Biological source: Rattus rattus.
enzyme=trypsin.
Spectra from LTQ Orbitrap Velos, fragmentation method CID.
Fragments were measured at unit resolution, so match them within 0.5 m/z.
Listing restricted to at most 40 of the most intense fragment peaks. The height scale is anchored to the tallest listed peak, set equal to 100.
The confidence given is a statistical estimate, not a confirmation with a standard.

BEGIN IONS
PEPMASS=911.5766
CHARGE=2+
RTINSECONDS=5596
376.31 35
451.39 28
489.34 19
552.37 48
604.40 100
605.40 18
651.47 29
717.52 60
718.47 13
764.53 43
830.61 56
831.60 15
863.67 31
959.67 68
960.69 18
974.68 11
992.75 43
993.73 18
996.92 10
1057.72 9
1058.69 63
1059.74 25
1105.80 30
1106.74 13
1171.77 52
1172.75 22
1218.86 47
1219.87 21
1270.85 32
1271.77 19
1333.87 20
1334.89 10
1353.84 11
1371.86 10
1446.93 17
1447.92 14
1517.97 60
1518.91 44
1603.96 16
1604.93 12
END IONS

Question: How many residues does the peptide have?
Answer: It contains 11 residues.

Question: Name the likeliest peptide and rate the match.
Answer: (itraq8)-ALDLIEVLVTK(itraq8)
Estimated confidence: 99%

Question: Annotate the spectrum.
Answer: 604.40 b3, 959.67 b6, 1058.69 b7, 717.52 b4, 830.61 b5, 1171.77 b8, 552.37 y2, 1218.86 y8, 992.75 y6, 764.53 y4, 376.31 b1, 1270.85 b9, 863.67 y5, 1105.80 y7, 651.47 y3, 451.39 y1, 1059.74 b7 iso1, 1172.75 b8 iso1, 1219.87 y8 iso1, 1333.87 y9, 489.34 b2, 1271.77 b9 iso1, 993.73 y6 iso1, 960.69 b6 iso1, 605.40 b3 iso1, 1446.93 y10, 831.60 b5 iso1, 1447.92 y10 iso1, 718.47 b4 iso1, 1106.74 y7 iso1, 974.68 y6-H2O, 1353.84 b10-H2O, 1334.89 y9 iso1, 1371.86 b10

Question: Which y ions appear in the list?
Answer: y1, y2, y3, y4, y5, y6, y7, y8, y9 and y10.

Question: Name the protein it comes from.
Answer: Myb-binding protein 1A (Mybbp1a, O35821, Rattus norvegicus), residues 825 to 835.